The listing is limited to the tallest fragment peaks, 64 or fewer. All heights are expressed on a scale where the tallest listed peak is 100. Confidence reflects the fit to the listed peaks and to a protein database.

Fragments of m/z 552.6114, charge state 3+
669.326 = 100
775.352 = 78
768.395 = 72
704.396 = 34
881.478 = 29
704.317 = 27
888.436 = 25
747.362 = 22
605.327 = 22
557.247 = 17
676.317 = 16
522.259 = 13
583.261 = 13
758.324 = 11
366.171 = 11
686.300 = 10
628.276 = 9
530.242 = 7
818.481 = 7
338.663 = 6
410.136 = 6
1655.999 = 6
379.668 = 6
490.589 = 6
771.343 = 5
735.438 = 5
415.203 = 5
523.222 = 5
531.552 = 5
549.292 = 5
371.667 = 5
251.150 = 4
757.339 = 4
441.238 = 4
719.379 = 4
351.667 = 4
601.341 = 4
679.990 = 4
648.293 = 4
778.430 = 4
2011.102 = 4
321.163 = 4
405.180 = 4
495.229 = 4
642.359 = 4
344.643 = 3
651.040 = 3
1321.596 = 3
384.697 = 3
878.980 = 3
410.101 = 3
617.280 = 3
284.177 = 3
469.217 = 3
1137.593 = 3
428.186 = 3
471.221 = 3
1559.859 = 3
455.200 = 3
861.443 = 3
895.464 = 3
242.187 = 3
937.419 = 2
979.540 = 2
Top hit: GTHFNFAIVFM[+15.9949]DLK
Match confidence: fairly high
Mods: oxidation on M11; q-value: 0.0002; Precursor neutral mass: 1654.812 Da
Labelled peaks: 669.33 = y5+, 775.35 = b7+, 768.40 = y6+, 704.40 = y6-CH4SO+, 881.48 = y7+, 704.32 = b6+, 888.44 = b8+, 605.33 = y5-CH4SO+, 557.25 = b5+, 676.32 = a6+, 522.26 = y4+, 758.32 = b7-NH3+, 686.30 = b6-H2O+, 410.14 = internal FM[+15.9949]D, 379.67 = b7-NH3++, 523.22 = internal FM[+15.9949]DL, 757.34 = b7-H2O+, 384.70 = y6++, 242.19 = y2-H2O+

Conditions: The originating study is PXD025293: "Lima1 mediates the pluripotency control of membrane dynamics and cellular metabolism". Organism of origin: Mus musculus. Sample conditions: treatment: proximity-dependent biotinylation of Lima1 interactors; extract: anti-biotin antibody enrichment of biotinylated peptides. The proteins had been digested by trypsin. Tandem mass spectra were obtained on timsTOF Pro. Peaks come from MaxQuant's processed lists, in which most multiply charged fragments are given as 1+.